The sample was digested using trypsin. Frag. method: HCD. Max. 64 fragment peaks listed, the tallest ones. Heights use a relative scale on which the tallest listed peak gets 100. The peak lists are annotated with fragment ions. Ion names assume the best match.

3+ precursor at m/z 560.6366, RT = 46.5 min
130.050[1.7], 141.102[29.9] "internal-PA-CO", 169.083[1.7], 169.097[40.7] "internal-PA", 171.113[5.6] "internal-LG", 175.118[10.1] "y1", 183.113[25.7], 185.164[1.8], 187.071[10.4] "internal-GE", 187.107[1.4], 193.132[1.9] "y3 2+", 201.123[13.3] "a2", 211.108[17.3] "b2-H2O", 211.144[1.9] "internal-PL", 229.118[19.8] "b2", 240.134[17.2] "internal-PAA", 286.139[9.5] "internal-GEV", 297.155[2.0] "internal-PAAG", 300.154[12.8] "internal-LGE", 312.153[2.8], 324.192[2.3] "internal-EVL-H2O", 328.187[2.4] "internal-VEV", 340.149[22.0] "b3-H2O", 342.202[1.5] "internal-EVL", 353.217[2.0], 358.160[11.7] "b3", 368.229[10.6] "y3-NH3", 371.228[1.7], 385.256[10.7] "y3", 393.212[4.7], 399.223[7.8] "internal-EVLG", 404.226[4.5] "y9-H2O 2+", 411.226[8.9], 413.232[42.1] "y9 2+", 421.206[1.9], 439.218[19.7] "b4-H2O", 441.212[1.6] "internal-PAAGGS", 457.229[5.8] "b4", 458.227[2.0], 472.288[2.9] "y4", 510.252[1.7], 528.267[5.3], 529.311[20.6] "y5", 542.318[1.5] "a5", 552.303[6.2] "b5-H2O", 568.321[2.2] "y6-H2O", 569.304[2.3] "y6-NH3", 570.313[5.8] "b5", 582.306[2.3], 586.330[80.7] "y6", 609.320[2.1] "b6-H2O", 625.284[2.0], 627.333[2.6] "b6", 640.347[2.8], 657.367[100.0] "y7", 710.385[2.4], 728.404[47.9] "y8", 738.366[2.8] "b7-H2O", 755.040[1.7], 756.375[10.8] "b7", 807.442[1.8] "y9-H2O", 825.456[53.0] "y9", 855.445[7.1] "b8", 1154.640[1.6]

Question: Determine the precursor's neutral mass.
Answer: The expression (m/z − 1.00728) × 3 evaluates to 1678.888 Da.

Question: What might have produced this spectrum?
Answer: EVEVLGEVPAAGGSPLR
Est. probability: 0.99